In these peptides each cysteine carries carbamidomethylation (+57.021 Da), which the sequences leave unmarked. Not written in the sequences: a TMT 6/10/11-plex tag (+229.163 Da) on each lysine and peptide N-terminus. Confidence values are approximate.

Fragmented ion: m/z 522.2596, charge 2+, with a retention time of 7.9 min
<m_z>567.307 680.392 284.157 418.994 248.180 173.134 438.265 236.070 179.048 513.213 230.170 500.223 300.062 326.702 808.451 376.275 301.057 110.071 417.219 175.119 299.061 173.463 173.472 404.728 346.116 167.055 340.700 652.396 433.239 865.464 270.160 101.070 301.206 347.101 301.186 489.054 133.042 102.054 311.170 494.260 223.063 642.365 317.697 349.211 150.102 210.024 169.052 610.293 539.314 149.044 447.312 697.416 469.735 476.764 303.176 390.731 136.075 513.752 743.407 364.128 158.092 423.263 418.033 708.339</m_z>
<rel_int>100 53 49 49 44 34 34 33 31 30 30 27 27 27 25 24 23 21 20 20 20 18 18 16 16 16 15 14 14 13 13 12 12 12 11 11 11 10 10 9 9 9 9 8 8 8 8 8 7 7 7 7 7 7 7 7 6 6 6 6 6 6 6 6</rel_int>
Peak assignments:
| m/z | ion |
|---|---|
| 567.307 | b_3 |
| 680.392 | b_4 |
| 438.265 | b_2 |
| 236.070 | y_2 |
| 179.048 | y_1 |
| 230.170 | cleaved tag |
| 808.451 | b_5 |
| 110.071 | imm(H) |
| 404.728 | b_5 2+ |
| 346.116 | y_3-H2O |
| 340.700 | b_4 2+ |
| 652.396 | a_4 |
| 433.239 | b_6 2+ |
| 865.464 | b_6 |
| 101.070 | imm(Q) |
| 301.206 | b_1 |
| 347.101 | y_3-NH3 |
| 133.042 | imm(C(cam)) |
| 102.054 | imm(E) |
| 539.314 | a_3 |
| 513.752 | precursor-NH3 2+ |
| 364.128 | y_3 |
Best hit: AHEIQGC, near certain
Mods: only the fixed ones
Chemical formula: C40[13C]4H71N12[15N]O14S
Calculated monoisotopic mass: 1042.5069 Da
Precursor error: -2.1 ppm
Explained intensity: 43%
Observed mass: 1042.505 Da
Residues whose order the peaks leave open: none

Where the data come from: This sample is of Thermochaetoides thermophila origin. Sample conditions: strain: CGMCC 3.17990; material: mycelium; medium: CCM medium; time: 3 days growth; temperature: 30, 50 and 55 °C mixed in one TMT set; fraction: 3. Proteolysis: trypsin. For these measurements the instrument was Q Exactive Plus and fragmentation was done by HCD.